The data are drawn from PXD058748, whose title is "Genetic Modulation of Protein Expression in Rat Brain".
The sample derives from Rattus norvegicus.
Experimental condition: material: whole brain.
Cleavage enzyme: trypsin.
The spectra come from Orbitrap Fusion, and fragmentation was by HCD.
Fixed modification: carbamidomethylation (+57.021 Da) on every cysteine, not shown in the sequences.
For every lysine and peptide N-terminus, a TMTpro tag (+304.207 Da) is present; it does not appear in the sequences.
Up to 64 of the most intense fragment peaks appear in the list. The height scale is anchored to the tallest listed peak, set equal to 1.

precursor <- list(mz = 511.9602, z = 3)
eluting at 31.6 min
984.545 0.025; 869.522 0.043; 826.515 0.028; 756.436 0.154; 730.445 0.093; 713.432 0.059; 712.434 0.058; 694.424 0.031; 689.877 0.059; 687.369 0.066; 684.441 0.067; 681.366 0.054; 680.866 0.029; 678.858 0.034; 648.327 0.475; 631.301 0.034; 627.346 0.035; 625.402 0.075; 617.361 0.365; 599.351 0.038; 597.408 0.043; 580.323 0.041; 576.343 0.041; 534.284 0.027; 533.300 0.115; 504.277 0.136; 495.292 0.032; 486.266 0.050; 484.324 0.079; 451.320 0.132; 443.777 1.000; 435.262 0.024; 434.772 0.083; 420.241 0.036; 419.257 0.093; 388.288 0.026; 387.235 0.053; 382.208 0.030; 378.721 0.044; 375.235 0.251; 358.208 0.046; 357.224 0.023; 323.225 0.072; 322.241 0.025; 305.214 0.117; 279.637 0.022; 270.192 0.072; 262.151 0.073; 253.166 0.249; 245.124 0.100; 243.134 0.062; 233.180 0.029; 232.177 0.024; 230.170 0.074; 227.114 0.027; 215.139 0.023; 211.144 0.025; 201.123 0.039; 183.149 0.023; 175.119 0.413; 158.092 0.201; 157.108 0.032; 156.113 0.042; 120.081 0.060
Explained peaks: 157.108 y1-H2O, 158.092 y1-NH3, 175.119 y1, 201.123 internal-LS, 215.139 internal-LE-CO, 243.134 internal-LE, 245.124 y2-NH3, 262.151 y2, 270.192 internal-IR, 305.214 cleaved tag, 357.224 y3-H2O, 358.208 y3-NH3, 375.235 y3, 378.721 y6-NH3^2, 387.235 y6^2, 419.257 b1, 434.772 y7-H2O^2, 435.262 y7-NH3^2, 443.777 y7^2, 486.266 y4-H2O, 504.277 y4, 533.300 b2, 580.323 b7^2, 599.351 y5-H2O, 617.361 y5, 631.301 b3-NH3, 648.327 b3, 756.436 y6-NH3, 869.522 y7-NH3, 984.545 y8-NH3
Sequence: NNDIRLELSR, very high
Modifications: only the fixed ones | Formula: C58[13C]7H113N19[15N]2O21 | Monoisotopic mass: 1532.8595 Da | Explained intensity: 70% | Cleavages seen: 9 of 9 | Residues whose order the peaks leave open: none